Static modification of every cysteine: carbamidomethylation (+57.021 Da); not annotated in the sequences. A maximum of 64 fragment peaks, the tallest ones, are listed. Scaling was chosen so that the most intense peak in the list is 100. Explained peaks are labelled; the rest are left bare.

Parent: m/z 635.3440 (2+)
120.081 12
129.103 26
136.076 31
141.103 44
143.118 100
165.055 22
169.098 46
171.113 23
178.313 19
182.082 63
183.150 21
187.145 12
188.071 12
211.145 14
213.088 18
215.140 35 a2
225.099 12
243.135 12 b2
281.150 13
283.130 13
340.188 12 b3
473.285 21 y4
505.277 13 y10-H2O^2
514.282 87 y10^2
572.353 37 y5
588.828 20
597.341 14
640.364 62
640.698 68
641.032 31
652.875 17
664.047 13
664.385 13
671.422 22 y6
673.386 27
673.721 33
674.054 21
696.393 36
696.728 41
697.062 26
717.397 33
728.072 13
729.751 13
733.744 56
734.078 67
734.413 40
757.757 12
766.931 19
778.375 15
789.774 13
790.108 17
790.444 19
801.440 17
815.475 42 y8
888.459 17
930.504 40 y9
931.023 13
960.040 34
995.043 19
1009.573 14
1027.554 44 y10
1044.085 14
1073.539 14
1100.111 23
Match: ELPDGSVVINAR [0.99]
Chemical formula: C54H92N16O19
Error: +0.8 ppm
Backbone bonds with an ion: 6 of 11
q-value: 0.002
Precursor neutral mass: 1268.673 Da

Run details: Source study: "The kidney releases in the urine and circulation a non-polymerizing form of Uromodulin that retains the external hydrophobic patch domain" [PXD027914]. In terms of species, the sample is from Homo sapiens. The sample: method: Orbitrap Fusion Lumos, chymotrypsin digest, EThcD. Proteins were proteolysed with chymotrypsin. Method used for fragmentation: HCD.